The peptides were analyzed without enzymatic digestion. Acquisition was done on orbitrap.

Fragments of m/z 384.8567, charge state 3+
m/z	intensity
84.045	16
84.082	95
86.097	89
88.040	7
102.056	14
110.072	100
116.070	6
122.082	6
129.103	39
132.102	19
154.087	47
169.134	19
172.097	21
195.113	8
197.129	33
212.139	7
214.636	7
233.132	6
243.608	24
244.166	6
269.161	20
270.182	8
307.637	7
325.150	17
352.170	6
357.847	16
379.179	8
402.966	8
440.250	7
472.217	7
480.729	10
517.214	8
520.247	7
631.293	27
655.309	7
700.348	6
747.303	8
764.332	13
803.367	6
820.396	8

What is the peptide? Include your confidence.
  KM[Oxidation]LDENHHL - very likely, 95%

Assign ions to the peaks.
132.102 is y1; 269.161 is y2; 325.150 is y5++; 764.332 is y6; 195.113 is b3++; 631.293 is y5-H2O; 747.303 is y6-NH3; 212.139 is b2-CH4SO; 440.250 is b4-CH4SO; 820.396 is b7-CH4SO; 379.179 is precursor-NH3+++; 84.045 is immonium E-H2O; 84.082 is immonium K-NH3; 86.097 is immonium L/I; 88.040 is immonium D; 102.056 is immonium E; 110.072 is immonium H

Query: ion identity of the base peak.
That's immonium H at m/z 110.072, in other words the immonium ion of histidine.